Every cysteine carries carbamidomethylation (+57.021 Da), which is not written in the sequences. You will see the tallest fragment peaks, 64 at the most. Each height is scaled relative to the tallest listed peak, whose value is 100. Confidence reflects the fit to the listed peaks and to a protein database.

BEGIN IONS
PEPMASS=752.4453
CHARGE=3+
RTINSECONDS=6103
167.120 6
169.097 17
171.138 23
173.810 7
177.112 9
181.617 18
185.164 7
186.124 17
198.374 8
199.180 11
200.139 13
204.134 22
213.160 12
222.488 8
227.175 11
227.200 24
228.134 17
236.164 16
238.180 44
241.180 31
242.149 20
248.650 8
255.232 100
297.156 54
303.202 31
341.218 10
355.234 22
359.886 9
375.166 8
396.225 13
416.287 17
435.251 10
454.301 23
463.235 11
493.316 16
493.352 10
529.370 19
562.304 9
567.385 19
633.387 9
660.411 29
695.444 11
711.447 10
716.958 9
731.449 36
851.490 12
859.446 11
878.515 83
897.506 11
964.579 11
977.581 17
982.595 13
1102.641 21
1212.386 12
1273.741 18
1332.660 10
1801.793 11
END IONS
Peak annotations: no ion series assigned
Leading candidate: unidentified
Neutral mass: 2254.314 Da

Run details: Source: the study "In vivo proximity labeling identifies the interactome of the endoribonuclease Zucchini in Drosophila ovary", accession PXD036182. The sample originates from Drosophila melanogaster. Sample details: material: ovary; genotype: transgenic Zucchini-TurboID; treatment: bait: Zucchini-TurboID; extract: streptavidin-enriched biotinylated peptides. Proteins were proteolysed with trypsin. Measured on Orbitrap Eclipse (HCD).